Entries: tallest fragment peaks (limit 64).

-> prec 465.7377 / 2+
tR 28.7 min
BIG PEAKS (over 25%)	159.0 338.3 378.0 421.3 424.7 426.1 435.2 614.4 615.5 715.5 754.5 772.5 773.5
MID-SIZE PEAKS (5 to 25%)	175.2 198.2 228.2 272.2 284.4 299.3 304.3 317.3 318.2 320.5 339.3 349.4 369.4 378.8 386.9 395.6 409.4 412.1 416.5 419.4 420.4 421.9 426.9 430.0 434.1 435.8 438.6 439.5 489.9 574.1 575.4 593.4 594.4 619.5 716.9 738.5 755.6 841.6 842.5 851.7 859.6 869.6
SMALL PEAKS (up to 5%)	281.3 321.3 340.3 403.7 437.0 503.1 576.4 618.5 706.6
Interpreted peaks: y1 +R 175.2, y2 +Y 338.3, y4 +YL 614.4, y5 +T 715.5, y6 +G 772.5, y6^2+ 386.9, y7 +S 859.6, b2 +AS 159.0, b4 +GT 317.3, b6 +YL 593.4, y5-18^2+ 349.4, y6-18 754.5, b3-18 198.2, b4-18 299.3, b6-18 575.4, b7-18 738.5, b6-18 iso1 576.4, b6 iso1 594.4, y6-18 iso1 755.6, y6 iso1 773.5
ID: ASGTYLYR
Conf.: very strong, 99%
Modified residues: none | Calculated monoisotopic mass: 929.4607 Da | Matched intensity: 45% | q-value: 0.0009

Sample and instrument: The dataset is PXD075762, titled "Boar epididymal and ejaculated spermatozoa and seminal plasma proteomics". The sample analysed here came from Sus scrofa domesticus. Sample conditions: strain: Pietrain; material: epididymal spermatozoa; health: mature fertile; fraction: gel band 16; extract: SDS extraction, SDS-PAGE in-gel tryptic digest. Digestion enzyme: trypsin. Fragment spectra were generated by CID and measured on LTQ Orbitrap Velos. Fragment m/z values are accurate only to about 0.5.